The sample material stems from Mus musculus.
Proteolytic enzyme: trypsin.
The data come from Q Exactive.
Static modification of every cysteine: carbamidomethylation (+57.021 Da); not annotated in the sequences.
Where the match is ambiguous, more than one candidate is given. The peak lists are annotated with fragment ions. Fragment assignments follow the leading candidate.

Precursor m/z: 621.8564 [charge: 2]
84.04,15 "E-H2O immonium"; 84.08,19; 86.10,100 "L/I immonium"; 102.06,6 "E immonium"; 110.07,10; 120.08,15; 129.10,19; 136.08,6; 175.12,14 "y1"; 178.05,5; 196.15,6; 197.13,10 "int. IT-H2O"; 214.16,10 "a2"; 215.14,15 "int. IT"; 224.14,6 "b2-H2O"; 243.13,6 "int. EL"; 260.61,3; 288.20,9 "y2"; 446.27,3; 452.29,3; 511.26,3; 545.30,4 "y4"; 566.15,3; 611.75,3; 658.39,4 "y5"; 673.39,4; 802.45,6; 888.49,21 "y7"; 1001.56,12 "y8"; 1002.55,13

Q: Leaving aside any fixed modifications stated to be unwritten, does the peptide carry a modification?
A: None to report.

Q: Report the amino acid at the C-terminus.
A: Arginine, R.

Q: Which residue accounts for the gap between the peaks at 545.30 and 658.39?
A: The interval measures 113.09 and matches leucine or isoleucine (L/I), residue mass 113.08.

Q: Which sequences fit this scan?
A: QLITELQELR (very high, 99%)

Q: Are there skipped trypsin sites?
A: None were missed.

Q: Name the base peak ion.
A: The signal at m/z 86.10 is annotated L/I immonium: the immonium ion of leucine or isoleucine.